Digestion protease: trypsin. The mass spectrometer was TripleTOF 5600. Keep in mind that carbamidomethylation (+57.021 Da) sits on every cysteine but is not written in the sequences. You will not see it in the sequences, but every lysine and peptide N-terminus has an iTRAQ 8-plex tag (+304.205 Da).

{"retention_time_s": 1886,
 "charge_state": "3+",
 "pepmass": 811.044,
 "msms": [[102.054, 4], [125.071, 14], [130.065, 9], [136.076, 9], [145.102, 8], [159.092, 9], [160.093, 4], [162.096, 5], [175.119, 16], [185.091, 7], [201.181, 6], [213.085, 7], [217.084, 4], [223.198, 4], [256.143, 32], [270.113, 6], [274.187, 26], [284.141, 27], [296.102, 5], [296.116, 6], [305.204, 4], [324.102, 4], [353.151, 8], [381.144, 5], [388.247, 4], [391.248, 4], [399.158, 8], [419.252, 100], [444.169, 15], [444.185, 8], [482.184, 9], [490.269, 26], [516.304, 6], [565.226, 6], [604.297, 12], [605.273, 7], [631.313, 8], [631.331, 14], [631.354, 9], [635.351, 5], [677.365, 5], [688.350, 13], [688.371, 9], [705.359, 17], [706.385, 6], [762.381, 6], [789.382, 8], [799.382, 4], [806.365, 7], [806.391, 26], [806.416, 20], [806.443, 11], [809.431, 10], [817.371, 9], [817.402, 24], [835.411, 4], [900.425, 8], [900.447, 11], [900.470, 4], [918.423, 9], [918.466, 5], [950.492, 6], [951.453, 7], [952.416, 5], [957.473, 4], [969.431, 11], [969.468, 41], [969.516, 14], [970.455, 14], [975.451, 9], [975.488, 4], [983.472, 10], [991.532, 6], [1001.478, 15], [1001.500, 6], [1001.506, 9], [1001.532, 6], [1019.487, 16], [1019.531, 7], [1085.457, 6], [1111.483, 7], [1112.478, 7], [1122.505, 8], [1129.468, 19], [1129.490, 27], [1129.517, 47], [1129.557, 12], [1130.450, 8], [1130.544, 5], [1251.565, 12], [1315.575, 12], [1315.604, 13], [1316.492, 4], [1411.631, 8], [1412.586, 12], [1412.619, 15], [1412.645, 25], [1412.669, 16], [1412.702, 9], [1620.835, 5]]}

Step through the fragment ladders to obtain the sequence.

The precursor, m/z 811.044 with charge state 3+, has neutral mass 2430.110 Da.

y series, C-terminal end first, starting from the mass of water plus a proton (19.018):
y1 175.119: +156.101 = R
y2 274.187: +99.068 = V
y4 490.269: +216.082 = a gap, perhaps D + T, or E + S
y5 604.297: +114.028 = N
y6 705.359: +101.062 = T
y7 806.391: +101.032 = T
y8 969.468: +163.077 = Y
y9 1129.490: +160.022 = C(+57.02)
y10 1315.575: +186.085 = W
y11 1412.619: +97.044 = P
Step from the last y ion to MH+: 1018.50 = a gap of unknown composition

From a start of one proton (1.007), the b ions read from the N-terminal end:
b1 419.252: +418.245 = N with the terminal +304.21
b2 516.304: +97.052 = P
b3 631.331: +115.027 = D
b4 688.350: +57.019 = G
b5 817.402: +129.052 = E
b7 1019.487: +202.085 = a gap, perhaps A + M, or T + T

These singly charged ions give only part of the sequence: NPDGE<202.085>PWCYTTN<216.082>VR.

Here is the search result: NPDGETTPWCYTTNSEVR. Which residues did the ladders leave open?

- TT: calculated 202.095, observed 202.085
- SE: calculated 216.075, observed 216.082
Whole peptide: calculated 2430.106 Da, measured 2430.110.

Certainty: 0.99
Matched peaks:
m/z 102.054: imm(E)
m/z 136.076: imm(Y)
m/z 159.092: imm(W)
m/z 175.119: y1
m/z 185.091: int(PD-CO)
m/z 213.085: int(PD)
m/z 256.143: int(PW-CO)
m/z 274.187: y2
m/z 284.141: int(PW)
m/z 324.102: int(CY)
m/z 419.252: b1
m/z 444.169: int(PWC)
m/z 490.269: y4
m/z 516.304: b2
m/z 604.297: y5
m/z 631.331: b3
m/z 688.350: b4
m/z 705.359: y6
m/z 789.382: y7-NH3
m/z 799.382: b5-H2O
m/z 806.391: y7
m/z 817.402: b5
m/z 900.447: b6-H2O
m/z 951.453: y8-H2O
m/z 969.468: y8
m/z 1001.478: b7-H2O
m/z 1019.487: b7
m/z 1111.483: y9-H2O
m/z 1112.478: y9-NH3
m/z 1129.490: y9
m/z 1315.575: y10
m/z 1412.619: y11